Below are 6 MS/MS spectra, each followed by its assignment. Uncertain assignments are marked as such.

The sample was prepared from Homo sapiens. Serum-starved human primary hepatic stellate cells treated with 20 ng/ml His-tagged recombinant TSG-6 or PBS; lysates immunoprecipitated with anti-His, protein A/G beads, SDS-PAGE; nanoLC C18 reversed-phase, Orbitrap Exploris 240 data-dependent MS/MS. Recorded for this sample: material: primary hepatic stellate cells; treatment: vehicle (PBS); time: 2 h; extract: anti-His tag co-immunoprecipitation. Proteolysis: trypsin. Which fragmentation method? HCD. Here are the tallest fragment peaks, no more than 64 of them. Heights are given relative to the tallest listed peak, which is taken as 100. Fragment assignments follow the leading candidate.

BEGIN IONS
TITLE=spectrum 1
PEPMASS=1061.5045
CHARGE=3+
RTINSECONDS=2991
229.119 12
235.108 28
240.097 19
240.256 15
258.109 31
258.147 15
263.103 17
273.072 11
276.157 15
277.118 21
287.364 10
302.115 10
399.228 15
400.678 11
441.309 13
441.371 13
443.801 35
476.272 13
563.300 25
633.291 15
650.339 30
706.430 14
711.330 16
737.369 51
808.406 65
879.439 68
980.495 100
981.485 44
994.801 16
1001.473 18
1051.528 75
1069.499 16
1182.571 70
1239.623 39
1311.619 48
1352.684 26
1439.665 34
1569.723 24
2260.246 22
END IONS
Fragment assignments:
  980.495 y_10
  1051.528 y_11
  879.439 y_9
  808.406 y_8
  737.369 y_7
  650.339 y_6
  235.108 int DF-CO
  563.300 y_5
  277.118 int FE
  263.103 int DF
  276.157 y_2
  258.147 y_2-H2O
  476.272 y_4
  229.119 b_2
Call: DIKEKLC[Propionamide]YVALDFEN[Deamidated]EM[Oxidation]ATAASSSSLEK with an M+2 precursor (0.75) or DIKEKLC[Propionamide]YVALDFENEM[Oxidation]ATAASSSSLEK with an M+3 precursor (0.10)
Deamidation and a 13C precursor both add about 1 Da.

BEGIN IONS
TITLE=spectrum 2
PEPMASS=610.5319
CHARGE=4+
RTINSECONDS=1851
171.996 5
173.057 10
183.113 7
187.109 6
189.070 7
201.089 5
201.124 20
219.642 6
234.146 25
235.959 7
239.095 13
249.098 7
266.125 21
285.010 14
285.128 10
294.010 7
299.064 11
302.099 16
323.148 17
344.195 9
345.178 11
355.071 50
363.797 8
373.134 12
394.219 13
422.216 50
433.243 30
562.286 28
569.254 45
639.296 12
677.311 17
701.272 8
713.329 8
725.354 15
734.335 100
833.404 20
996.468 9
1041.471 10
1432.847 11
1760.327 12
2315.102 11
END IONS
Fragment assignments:
  734.335 y_7
  422.216 b_4
  433.243 y_4
  562.286 y_5
  234.146 y_2
  266.125 b_2
  833.404 y_8
  323.148 b_3
  677.311 y_6
  302.099 int GDE
  394.219 a_4
  373.134 int GDEA
  345.178 y_3-NH3
  173.057 int GD
  996.468 y_9
  344.195 y_3-H2O
  249.098 b_2-NH3
  189.070 int GM
  201.089 int EA
Call: HQGVMVGMGQKDC[Propionamide]YVGDEAQSK with an M+1 precursor (0.90)
Monoisotopic mass: 2437.0825 Da; Share of listed intensity explained: 58%; Order not shown by the fragments: H1-Q2, M5-C13, A19-Q20, S21-K22

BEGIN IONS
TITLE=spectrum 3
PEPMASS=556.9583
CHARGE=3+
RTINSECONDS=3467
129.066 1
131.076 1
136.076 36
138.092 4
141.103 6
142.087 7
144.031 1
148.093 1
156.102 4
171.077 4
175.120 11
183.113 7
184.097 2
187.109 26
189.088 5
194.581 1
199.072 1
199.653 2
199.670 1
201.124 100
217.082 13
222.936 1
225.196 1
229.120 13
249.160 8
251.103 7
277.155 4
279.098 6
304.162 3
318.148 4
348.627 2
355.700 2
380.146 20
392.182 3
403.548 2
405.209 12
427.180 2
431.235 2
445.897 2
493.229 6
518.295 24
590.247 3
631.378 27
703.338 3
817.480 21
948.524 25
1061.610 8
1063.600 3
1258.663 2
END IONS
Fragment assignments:
  201.124 a_2
  136.076 Imm-Y
  631.378 y_5
  948.524 y_7
  518.295 y_4
  817.480 y_6
  380.146 int TDY
  229.120 b_2
  217.082 int TD
  405.209 y_3
  175.120 y_1
  1061.610 y_8
  249.160 int YL-CO
  251.103 int DY-CO
  493.229 int LTDY
  279.098 int DY
  189.088 int TD-CO
  318.148 int MK[Carboxymethyl]
  277.155 int YL
  703.338 b_6-H2O
  590.247 b_5-H2O
  392.182 int DYL
  304.162 y_2
  431.235 int LMK[Carboxymethyl]
  427.180 b_4-H2O
  199.072 int TD-H2O
Call: DLTDYLMK[Carboxymethyl]ILTER (0.75) or other (0.25)

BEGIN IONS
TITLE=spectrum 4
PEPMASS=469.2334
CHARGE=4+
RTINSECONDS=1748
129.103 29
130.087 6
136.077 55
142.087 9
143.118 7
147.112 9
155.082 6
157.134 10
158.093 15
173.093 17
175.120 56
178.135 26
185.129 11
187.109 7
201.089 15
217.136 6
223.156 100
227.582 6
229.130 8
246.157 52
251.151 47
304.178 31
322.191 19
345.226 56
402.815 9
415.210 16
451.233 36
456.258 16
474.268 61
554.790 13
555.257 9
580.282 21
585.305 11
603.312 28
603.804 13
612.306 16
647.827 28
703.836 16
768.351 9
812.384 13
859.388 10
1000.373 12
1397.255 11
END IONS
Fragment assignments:
  223.156 a_2
  474.268 y_4
  345.226 y_3
  175.120 y_1
  136.077 Imm-Y
  246.157 y_2
  251.151 b_2
  451.233 b_4
  304.178 b_3-H2O
  603.312 y_5
  647.827 y_10²⁺
  580.282 b_5
  322.191 b_3
  173.093 int AE-CO
  612.306 y_9²⁺
  456.258 y_4-H2O
  703.836 y_11-NH3²⁺
  201.089 int AE
  158.093 y_1-NH3
  554.790 y_8²⁺
  812.384 y_13²⁺
  585.305 y_5-H2O
  185.129 int IA
  157.134 int IA-CO
  768.351 y_12-NH3²⁺
  229.130 y_2-NH3
Call: HIAEEADRK[Carboxymethyl]YEEVAR (0.70) or other (0.30)

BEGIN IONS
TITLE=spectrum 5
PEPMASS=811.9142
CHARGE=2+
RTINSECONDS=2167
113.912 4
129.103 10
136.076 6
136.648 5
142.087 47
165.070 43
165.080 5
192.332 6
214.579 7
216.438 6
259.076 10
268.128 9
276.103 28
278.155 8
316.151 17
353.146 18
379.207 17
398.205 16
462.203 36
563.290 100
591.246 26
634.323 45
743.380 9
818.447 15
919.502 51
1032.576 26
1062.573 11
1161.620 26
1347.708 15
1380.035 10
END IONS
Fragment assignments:
  563.290 y_5
  919.502 y_9
  634.323 y_6
  462.203 b_3
  276.103 b_2
  591.246 b_4
  1032.576 y_10
  1161.620 y_11
  379.207 y_3
  316.151 int K[Carboxymethyl]E
  398.205 b_3-CH4SO
  818.447 y_8
  1347.708 y_12
  259.076 b_2-NH3
  129.103 y_1-H2O
  278.155 y_2
Call: M[Oxidation]QK[Carboxymethyl]EITALAPSTMK (0.75) or other (0.25)

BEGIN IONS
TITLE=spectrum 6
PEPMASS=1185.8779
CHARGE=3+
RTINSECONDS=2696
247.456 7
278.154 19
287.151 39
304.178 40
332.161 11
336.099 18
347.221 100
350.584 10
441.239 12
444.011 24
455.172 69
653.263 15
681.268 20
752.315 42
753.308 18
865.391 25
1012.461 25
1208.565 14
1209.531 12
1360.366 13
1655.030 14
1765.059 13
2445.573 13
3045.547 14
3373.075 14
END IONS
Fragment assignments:
  455.172 b_3
  304.178 b_2
  287.151 b_2-NH3
  1012.461 b_8
  865.391 b_7
  681.268 b_5
  278.154 y_2
  1208.565 y_21²⁺
  332.161 int PSF
Call: FRC[Trioxidation]PEALFQPSFLGM[Oxidation]ESC[Propionamide]GIHETTFNSIMK (0.30) or other (0.70)